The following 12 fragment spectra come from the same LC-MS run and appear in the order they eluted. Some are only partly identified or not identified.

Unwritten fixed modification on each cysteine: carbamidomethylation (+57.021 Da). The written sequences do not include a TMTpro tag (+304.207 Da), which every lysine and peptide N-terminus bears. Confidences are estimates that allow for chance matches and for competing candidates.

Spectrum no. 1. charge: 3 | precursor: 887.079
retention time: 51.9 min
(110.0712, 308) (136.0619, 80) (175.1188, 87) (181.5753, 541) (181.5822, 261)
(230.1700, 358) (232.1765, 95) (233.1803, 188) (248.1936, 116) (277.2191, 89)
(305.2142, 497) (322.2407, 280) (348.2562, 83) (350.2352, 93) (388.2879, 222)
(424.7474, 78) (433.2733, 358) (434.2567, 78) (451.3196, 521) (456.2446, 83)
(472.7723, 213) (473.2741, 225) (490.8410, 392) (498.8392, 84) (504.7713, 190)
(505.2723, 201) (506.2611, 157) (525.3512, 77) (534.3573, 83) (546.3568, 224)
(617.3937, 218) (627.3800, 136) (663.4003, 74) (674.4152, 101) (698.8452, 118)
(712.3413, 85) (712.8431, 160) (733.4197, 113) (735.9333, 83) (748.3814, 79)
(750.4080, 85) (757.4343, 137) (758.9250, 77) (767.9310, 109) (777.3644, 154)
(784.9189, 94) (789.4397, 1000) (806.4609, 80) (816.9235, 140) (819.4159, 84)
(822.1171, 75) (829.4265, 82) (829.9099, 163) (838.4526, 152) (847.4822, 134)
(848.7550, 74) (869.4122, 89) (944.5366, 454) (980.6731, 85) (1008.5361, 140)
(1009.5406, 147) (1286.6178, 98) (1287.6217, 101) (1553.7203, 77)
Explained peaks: {"451.3196": "y1", "456.2446": "y5 2+", "1008.5361": "y6", "504.7713": "y6 2+", "433.2733": "b1", "546.3568": "b2", "617.3937": "b3", "674.4152": "b4", "534.3573": "y2-CH4SO", "663.4003": "y3-CH4SO", "847.4822": "y5-CH4SO", "944.5366": "y6-CH4SO", "472.7723": "y6-CH4SO 2+", "1286.6178": "b10-H3PO4", "712.3413": "b11-H3PO4 2+", "110.0712": "imm. H", "305.2142": "cleaved tag", "473.2741": "y6-CH4SO 2+ iso1", "505.2723": "y6 2+ iso1", "712.8431": "b11-H3PO4 2+ iso1", "1009.5406": "y6 iso1", "1287.6217": "b10-H3PO4 iso1"}
Peptide: QIAGPDS(ph)ESDHEPPSEM(ox)K picked at isotope +1 (confidence 70%); else QIAGPDSES(ph)DHEPPSEM(ox)K picked at isotope +1 (confidence 20%)
Organism: Mus musculus

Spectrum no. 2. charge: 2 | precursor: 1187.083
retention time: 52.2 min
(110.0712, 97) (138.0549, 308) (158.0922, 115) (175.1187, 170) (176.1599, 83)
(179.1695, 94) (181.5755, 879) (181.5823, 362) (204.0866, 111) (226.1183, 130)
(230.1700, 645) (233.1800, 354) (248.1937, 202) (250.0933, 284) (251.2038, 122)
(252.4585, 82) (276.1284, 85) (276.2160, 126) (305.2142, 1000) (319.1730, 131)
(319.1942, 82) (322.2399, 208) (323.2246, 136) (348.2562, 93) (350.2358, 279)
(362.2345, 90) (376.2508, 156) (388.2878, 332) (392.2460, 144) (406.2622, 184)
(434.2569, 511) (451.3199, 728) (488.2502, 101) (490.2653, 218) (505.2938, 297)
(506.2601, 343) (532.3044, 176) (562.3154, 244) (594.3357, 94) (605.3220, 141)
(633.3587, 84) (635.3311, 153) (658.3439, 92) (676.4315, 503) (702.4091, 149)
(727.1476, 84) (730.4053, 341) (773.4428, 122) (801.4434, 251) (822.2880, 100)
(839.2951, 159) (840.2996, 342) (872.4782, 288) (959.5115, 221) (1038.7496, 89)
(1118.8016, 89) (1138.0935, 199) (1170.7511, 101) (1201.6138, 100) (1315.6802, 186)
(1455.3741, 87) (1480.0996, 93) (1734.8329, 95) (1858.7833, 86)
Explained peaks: {"451.3199": "y1", "676.4315": "y3", "434.2569": "b1", "505.2938": "b2", "562.3154": "b3", "730.4053": "b5", "801.4434": "b6", "872.4782": "b7", "959.5115": "b8", "1315.6802": "y9-H3PO4", "658.3439": "y9-H3PO4 2+", "406.2622": "a1", "702.4091": "a5", "773.4428": "a6", "226.1183": "internal AGP", "305.2142": "cleaved tag"}
Peptide: EAGPAAASPQESES(ph)PQK picked at isotope +1 (confidence 80%); else EAGPAAASPQES(ph)ESPQK picked at isotope +1 (confidence 10%)
Organism: Mus musculus

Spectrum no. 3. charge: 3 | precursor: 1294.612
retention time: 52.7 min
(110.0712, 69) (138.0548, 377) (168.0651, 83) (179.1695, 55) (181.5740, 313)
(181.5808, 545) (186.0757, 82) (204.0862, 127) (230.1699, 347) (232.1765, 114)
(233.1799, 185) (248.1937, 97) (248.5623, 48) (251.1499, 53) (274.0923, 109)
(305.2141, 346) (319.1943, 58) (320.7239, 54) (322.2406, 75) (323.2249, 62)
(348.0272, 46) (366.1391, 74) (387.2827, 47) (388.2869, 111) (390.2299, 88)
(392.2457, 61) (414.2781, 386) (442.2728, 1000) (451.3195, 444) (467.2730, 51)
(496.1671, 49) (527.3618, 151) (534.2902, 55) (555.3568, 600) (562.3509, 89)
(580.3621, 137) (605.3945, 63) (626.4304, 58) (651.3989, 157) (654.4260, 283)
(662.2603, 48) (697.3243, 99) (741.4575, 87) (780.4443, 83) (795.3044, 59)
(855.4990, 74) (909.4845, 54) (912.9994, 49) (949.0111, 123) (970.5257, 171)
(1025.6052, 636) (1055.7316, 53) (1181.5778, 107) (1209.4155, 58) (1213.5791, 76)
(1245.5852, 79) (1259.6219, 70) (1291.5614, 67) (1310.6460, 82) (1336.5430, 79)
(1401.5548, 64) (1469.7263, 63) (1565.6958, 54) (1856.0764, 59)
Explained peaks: {"451.3195": "y1", "580.3621": "y2", "651.3989": "y3", "780.4443": "y4", "909.4845": "y5", "1310.6460": "y9", "949.0111": "y12 2+", "442.2728": "b1", "555.3568": "b2", "654.4260": "b3", "741.4575": "b4", "855.4990": "b5", "970.5257": "b6", "1259.6219": "b9", "562.3509": "y2-H2O", "414.2781": "a1", "527.3618": "a2", "626.4304": "a3", "110.0712": "imm. H", "305.2141": "cleaved tag"}
Peptide: HIVSNDSSDS(ph)DDEAQGPKGTENEEAEK picked at isotope +1 (confidence 75%); else HIVSNDS(ph)SDSDDEAQGPKGTENEEAEK picked at isotope +1 (confidence 10%); else HIVSNDSS(ph)DSDDEAQGPKGTENEEAEK picked at isotope +1 (confidence 10%)
Organism: Mus musculus

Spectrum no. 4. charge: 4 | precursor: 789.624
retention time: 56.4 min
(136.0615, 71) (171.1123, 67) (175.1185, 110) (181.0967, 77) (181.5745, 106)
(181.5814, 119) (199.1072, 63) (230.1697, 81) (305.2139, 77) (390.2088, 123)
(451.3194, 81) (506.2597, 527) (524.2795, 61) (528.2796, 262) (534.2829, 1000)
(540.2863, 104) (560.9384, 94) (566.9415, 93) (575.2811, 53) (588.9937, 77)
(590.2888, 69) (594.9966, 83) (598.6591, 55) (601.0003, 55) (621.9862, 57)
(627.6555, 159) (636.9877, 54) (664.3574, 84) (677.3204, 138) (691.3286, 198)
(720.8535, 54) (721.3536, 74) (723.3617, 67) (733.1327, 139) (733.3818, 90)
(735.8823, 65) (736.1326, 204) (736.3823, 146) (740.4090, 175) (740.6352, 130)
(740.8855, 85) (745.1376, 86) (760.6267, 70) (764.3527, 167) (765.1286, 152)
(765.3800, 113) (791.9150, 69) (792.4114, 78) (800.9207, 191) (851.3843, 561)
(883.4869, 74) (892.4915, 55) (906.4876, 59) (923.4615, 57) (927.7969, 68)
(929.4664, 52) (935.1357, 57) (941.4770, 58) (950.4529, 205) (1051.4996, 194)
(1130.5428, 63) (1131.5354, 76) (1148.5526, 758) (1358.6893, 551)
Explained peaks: {"175.1185": "y1", "390.2088": "y3", "590.2888": "y5", "677.3204": "y6", "764.3527": "y7", "851.3843": "y8", "950.4529": "y9", "1051.4996": "y10", "1148.5526": "y11", "1358.6893": "y13", "721.3536": "b9 2+", "1130.5428": "y11-H2O", "1131.5354": "y11-NH3", "305.2139": "cleaved tag"}
Peptide: LREQGT(ph)ESRSST(ph)PLPTVSSSAENTR picked at isotope +1 (confidence 25%); else LREQGTES(ph)RSST(ph)PLPTVSSSAENTR picked at isotope +1 (confidence 20%); else LREQGT(ph)ESRSS(ph)TPLPTVSSSAENTR picked at isotope +1 (confidence 10%); else LREQGTESRS(ph)ST(ph)PLPTVSSSAENTR picked at isotope +1 (confidence 10%); else another sequence or form (confidence 35%)

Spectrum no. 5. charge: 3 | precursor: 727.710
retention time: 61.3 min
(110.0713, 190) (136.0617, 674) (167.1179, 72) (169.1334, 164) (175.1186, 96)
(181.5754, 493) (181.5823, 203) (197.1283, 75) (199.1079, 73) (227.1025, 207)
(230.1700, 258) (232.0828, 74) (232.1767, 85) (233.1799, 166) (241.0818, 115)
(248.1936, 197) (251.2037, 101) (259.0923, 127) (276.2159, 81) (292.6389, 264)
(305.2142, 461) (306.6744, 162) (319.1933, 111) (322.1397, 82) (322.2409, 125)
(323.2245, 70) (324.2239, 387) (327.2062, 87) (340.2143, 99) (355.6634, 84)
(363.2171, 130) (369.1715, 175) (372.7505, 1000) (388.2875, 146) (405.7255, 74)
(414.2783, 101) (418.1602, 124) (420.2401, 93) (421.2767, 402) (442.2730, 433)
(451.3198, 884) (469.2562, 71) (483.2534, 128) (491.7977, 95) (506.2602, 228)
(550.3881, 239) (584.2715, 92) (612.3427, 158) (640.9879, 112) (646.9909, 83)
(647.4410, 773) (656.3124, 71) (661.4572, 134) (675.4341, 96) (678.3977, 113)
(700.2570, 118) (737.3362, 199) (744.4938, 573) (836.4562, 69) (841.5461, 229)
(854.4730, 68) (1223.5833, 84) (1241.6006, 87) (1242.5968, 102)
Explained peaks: {"451.3198": "y1", "550.3881": "y2", "647.4410": "y3", "324.2239": "y3 2+", "744.4938": "y4", "372.7505": "y4 2+", "841.5461": "y5", "421.2767": "y5 2+", "442.2730": "b1", "355.6634": "b3 2+", "612.3427": "b3-H3PO4", "306.6744": "b3-H3PO4 2+", "363.2171": "b4-H3PO4 2+", "854.4730": "b5-H3PO4", "1241.6006": "b8-H3PO4", "414.2783": "a1", "169.1334": "internal PV-CO", "197.1283": "internal PV", "199.1079": "internal EP-CO", "227.1025": "internal EP", "241.0818": "internal EE-H2O", "259.0923": "internal EE", "110.0713": "imm. H", "305.2142": "cleaved tag", "1242.5968": "b8-H3PO4 iso1"}
Peptide: HTS(ph)LEEEEPPPVK picked at isotope +1 (confidence 75%); else HT(ph)SLEEEEPPPVK picked at isotope +1 (confidence 20%)
Organism: Mus musculus

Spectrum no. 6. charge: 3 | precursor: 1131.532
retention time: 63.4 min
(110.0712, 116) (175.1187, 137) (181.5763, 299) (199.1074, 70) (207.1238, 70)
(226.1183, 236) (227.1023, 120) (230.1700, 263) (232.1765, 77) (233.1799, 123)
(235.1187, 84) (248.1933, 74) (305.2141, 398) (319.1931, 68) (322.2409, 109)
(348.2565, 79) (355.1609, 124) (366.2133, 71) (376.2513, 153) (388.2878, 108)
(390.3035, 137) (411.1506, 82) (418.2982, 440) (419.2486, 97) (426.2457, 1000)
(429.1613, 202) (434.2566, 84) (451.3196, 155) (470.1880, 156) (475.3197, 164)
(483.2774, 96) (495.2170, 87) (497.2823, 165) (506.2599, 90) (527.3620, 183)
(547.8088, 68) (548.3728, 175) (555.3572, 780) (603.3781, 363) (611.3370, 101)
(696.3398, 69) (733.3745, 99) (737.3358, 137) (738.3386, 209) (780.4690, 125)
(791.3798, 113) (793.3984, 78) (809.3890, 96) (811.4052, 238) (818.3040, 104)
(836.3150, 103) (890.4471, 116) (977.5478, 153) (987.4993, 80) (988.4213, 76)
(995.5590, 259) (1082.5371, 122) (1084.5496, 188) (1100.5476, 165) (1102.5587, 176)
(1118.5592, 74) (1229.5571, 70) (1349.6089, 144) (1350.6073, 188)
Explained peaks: {"175.1187": "y1", "497.2823": "y5", "811.4052": "y8", "376.2513": "b1", "475.3197": "b2", "603.3781": "b3", "419.2486": "b5 2+", "483.2774": "b6 2+", "611.3370": "b8 2+", "793.3984": "y8-H2O", "1349.6089": "y13-H3PO4", "348.2565": "a1", "110.0712": "imm. H", "305.2141": "cleaved tag", "1350.6073": "y13-H3PO4 iso1"}
Peptide: AVQPHQQQM(ox)FGEELPES(ph)QDGEQPGPAR picked at isotope +2 (confidence 85%); else another sequence or form (confidence 15%)
Intensity explained: 24% | Organism: Mus musculus

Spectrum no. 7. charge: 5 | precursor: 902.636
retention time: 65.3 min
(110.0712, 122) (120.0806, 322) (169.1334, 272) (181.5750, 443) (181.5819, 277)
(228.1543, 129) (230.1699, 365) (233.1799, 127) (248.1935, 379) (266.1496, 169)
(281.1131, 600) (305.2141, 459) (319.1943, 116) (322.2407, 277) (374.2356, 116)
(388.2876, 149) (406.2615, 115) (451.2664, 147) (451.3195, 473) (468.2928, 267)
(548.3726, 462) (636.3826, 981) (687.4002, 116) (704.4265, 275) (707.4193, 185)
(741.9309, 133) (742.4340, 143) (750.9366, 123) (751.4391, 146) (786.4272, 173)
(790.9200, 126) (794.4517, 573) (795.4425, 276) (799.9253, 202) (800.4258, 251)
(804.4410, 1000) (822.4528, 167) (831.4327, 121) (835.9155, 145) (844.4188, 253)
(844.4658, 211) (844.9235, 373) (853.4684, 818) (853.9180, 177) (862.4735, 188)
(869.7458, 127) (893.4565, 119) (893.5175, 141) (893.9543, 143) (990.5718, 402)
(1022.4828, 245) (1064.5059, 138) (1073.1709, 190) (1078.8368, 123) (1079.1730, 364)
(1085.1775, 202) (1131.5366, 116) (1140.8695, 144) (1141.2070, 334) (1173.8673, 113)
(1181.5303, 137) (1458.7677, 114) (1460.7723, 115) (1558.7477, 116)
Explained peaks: {"468.2928": "y4", "636.3826": "y6", "707.4193": "y7", "794.4517": "y8", "893.5175": "y9", "990.5718": "y10", "406.2615": "b1", "1181.5303": "b7", "451.2664": "y4-NH3", "110.0712": "imm. H", "305.2141": "cleaved tag"}
Peptide: TLCEEEDEGHIRPQQAAARPSSAEDTS(ph)PAPVSAPAPPVR picked at isotope +1 (confidence 35%); else TLCEEEDEGHIRPQQAAARPSS(ph)AEDTSPAPVSAPAPPVR picked at isotope +1 (confidence 10%); else TLCEEEDEGHIRPQQAAARPS(ph)SAEDTSPAPVSAPAPPVR picked at isotope +1 (confidence 10%); else TLCEEEDEGHIRPQQAAARPSSAEDT(ph)SPAPVSAPAPPVR picked at isotope +1 (confidence 5%); else another sequence or form (confidence 40%)

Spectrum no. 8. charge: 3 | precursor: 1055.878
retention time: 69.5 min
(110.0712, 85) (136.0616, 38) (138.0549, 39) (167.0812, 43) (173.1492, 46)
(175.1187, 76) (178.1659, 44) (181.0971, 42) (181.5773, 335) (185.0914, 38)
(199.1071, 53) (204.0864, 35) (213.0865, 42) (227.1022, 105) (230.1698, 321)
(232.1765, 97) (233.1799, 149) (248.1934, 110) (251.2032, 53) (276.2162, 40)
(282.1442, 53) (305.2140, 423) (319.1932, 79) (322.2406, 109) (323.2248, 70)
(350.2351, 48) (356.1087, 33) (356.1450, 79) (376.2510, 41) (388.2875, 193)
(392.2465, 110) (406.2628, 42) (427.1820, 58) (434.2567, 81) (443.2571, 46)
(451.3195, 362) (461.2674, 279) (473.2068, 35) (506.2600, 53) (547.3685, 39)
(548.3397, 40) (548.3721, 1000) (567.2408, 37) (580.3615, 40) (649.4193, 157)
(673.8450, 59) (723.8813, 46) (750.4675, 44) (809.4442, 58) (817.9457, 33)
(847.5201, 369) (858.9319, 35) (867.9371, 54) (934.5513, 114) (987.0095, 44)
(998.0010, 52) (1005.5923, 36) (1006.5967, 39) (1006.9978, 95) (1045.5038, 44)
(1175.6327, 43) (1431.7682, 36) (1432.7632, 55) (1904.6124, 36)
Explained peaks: {"451.3195": "y1", "548.3721": "y2", "649.4193": "y3", "750.4675": "y4", "847.5201": "y5", "934.5513": "y6", "1005.5923": "y7", "1431.7682": "y11", "392.2465": "b1", "673.8450": "b6 2+", "461.2674": "b2-H3PO4", "817.9457": "b10-H3PO4 2+", "356.1450": "internal EPE", "427.1820": "internal PEEA", "305.2140": "cleaved tag", "1006.5967": "y7 iso1", "1432.7632": "y11 iso1"}
Peptide: SS(ph)PKEEVASEPEEAASPTTPK picked at isotope +2 (confidence 95%)
Intensity explained: 49% | Organism: Mus musculus

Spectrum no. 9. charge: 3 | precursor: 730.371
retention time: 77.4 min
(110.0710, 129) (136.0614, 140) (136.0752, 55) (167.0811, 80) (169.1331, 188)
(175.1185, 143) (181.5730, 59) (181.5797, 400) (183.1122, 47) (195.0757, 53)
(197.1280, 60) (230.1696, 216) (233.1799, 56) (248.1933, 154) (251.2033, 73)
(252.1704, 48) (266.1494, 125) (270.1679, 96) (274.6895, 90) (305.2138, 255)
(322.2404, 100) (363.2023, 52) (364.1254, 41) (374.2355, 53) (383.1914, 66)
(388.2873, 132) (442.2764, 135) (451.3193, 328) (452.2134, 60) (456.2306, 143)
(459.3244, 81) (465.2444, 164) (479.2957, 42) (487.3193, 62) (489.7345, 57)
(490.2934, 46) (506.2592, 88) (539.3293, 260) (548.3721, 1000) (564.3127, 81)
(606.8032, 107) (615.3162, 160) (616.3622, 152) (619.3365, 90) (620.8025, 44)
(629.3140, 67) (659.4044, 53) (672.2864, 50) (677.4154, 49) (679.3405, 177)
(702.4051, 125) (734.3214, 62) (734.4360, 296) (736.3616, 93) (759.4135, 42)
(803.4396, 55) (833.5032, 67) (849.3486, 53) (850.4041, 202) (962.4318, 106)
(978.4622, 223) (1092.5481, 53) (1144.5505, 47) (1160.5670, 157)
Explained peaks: {"451.3193": "y1", "548.3721": "y2", "274.6895": "y2 2+", "677.4154": "y3", "734.4360": "y4", "833.5032": "y5", "465.2444": "b1", "564.3127": "b2", "679.3405": "b3", "736.3616": "b4", "850.4041": "b5", "978.4622": "b6", "659.4044": "y3-H2O", "1160.5670": "b8-H3PO4", "364.1254": "internal S(ph)PV", "383.1914": "internal PVGE", "305.2138": "cleaved tag"}
Peptide: CVDGNQLS(ph)PVGEPK picked at isotope +1 (confidence 99%)
Intensity explained: 42% | Organism: Mus musculus

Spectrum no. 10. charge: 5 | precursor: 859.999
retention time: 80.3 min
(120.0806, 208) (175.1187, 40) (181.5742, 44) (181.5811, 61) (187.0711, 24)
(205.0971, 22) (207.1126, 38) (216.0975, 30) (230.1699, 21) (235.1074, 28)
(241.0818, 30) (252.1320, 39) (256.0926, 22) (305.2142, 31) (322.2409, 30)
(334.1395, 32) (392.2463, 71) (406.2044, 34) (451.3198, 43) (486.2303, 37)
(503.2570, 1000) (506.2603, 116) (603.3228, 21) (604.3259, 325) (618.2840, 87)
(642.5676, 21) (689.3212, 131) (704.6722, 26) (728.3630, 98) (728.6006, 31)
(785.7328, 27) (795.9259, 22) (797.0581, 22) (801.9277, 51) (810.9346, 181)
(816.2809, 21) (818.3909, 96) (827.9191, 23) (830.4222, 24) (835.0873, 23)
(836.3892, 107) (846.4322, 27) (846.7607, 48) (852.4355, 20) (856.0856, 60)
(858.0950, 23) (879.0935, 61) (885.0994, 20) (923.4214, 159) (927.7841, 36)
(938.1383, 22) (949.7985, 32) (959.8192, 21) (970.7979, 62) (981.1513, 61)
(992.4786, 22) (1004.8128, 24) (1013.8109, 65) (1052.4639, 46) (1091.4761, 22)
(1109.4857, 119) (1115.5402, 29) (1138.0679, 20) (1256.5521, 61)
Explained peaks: {"175.1187": "y1", "406.2044": "y4", "503.2570": "y5", "252.1320": "y5 2+", "618.2840": "y6", "689.3212": "y7", "836.3892": "y8", "923.4214": "y9", "1052.4639": "y10", "1109.4857": "y11", "1256.5521": "y12", "392.2463": "b1", "604.3259": "b3", "830.4222": "b5", "818.3909": "b19 3+", "856.0856": "b20 3+", "885.0994": "b21 3+", "927.7841": "b22 3+", "970.7979": "b23 3+", "1013.8109": "b24 3+", "486.2303": "y5-NH3", "1091.4761": "y11-H2O", "728.3630": "b11-H3PO4 2+", "187.0711": "internal GE", "205.0971": "internal FG", "207.1126": "internal SF-CO", "216.0975": "internal SQ", "235.1074": "internal SF", "334.1395": "internal EFG", "120.0806": "imm. F", "305.2142": "cleaved tag"}
Peptide: SPDPEM(ox)VPRGS(ph)PVRHSPPELSQEEFGESFADPGSSR picked at isotope +1 (confidence 80%); else SPDPEM(ox)VPRGSPVRHS(ph)PPELSQEEFGESFADPGSSR picked at isotope +1 (confidence 15%)
Organism: Mus musculus

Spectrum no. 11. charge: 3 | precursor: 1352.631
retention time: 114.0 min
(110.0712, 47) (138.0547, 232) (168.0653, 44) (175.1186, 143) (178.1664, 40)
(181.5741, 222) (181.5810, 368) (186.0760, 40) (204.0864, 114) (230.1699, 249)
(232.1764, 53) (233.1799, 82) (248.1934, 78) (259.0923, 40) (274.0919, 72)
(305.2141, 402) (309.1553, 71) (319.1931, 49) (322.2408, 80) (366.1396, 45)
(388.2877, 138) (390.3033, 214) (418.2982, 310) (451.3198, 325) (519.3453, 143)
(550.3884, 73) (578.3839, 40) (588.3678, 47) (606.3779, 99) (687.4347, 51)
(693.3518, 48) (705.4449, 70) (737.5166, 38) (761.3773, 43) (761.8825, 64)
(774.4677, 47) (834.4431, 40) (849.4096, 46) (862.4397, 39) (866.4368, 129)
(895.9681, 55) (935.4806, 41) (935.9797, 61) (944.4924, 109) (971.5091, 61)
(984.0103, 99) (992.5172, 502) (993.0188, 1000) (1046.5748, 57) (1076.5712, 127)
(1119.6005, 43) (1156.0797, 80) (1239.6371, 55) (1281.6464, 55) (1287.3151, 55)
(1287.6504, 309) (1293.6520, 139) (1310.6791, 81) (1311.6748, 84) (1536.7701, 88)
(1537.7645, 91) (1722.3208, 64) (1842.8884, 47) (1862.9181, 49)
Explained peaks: {"175.1186": "y1", "866.4368": "y7", "1076.5712": "y9", "1239.6371": "y10", "1310.6791": "y11", "1536.7701": "y13", "992.5172": "y17 2+", "418.2982": "b1", "519.3453": "b2", "606.3779": "b3", "705.4449": "b4", "849.4096": "y7-NH3", "1293.6520": "y11-NH3", "935.4806": "y16-NH3 2+", "984.0103": "y17-NH3 2+", "588.3678": "b3-H2O", "687.4347": "b4-H2O", "774.4677": "b5-H3PO4", "1046.5748": "b8-H3PO4", "390.3033": "a1", "578.3839": "a3", "305.2141": "cleaved tag", "935.9797": "y16-NH3 2+ iso1", "993.0188": "y17 2+ iso1", "1311.6748": "y11 iso1", "1537.7645": "y13 iso1"}
Peptide: ITSVS(ph)TGNLCTEEQS(ph)PPPRPEAYPIPTQTYTR picked at isotope +1 (confidence 70%); else ITSVST(ph)GNLCTEEQS(ph)PPPRPEAYPIPTQTYTR picked at isotope +1 (confidence 15%); else another sequence or form (confidence 15%)

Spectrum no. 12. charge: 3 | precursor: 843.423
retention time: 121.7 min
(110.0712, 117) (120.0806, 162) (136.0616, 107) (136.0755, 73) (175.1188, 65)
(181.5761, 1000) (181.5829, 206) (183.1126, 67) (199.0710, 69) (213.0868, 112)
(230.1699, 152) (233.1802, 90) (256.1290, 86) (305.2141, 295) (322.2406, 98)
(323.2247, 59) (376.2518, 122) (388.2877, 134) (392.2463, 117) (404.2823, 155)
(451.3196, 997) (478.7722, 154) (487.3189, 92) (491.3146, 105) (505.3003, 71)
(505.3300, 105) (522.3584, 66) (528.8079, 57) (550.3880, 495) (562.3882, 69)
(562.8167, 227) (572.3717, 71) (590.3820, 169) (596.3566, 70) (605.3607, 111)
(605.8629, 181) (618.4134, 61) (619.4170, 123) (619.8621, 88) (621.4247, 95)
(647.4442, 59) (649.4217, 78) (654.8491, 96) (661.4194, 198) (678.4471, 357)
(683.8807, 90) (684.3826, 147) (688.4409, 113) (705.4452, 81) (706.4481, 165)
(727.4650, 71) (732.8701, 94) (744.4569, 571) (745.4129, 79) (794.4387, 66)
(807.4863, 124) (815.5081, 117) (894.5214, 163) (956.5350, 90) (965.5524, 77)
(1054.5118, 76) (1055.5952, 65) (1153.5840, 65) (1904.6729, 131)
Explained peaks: {"451.3196": "y1", "550.3880": "y2", "621.4247": "y3", "678.4471": "y4", "807.4863": "y5", "894.5214": "y6", "965.5524": "y7", "404.2823": "b1", "491.3146": "b2", "590.3820": "b3", "661.4194": "b4", "1054.5118": "b7", "1153.5840": "b8", "572.3717": "b3-H2O", "744.4569": "b5-H3PO4", "956.5350": "b7-H3PO4", "1055.5952": "b8-H3PO4", "562.3882": "a3", "213.0868": "internal PD", "305.2141": "cleaved tag"}
Peptide: VSVAT(ph)PDVS(ph)LEASEGAVK picked at isotope +1 (confidence 99%)
Intensity explained: 44% | Organism: Mus musculus

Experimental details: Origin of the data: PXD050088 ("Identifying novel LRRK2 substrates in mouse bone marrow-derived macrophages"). Species sampled: Mus musculus. Sample conditions: material: bone marrow-derived macrophages. Proteolytic enzyme: trypsin. Acquisition details: instrument Orbitrap Eclipse, fragmentation HCD.